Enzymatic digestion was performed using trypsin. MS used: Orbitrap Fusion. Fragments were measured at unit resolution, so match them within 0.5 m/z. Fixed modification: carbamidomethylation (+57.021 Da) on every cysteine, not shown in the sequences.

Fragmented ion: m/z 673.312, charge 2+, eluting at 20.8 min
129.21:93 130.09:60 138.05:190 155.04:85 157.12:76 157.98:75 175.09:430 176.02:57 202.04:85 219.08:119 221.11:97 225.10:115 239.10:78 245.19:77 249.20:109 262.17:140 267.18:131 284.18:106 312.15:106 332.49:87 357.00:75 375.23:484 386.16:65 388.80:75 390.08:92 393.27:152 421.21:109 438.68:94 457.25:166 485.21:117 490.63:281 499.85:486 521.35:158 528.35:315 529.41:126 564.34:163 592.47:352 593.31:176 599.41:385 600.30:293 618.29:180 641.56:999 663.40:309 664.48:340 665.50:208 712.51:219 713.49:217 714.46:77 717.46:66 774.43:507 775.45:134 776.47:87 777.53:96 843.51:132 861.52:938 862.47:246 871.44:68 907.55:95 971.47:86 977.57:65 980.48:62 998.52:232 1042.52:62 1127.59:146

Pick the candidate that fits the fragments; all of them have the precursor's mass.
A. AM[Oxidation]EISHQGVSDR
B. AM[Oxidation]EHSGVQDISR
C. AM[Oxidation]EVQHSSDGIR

Candidate B.

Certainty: 99%
Ions assigned: 157.12 (y1-H2O), 175.09 (y1), 219.08 (b2), 245.19 (y2-NH3), 262.17 (y2), 375.23 (y3), 457.25 (a4), 485.21 (b4), 499.85 (y9²⁺), 564.34 (y10²⁺), 618.29 (y5), 664.48 (precursor-H2O²⁺), 717.46 (y6), 774.43 (y7), 775.45 (y7 iso1), 861.52 (y8), 862.47 (y8 iso1), 971.47 (b9), 980.48 (y9-H2O), 998.52 (y9), 1127.59 (y10)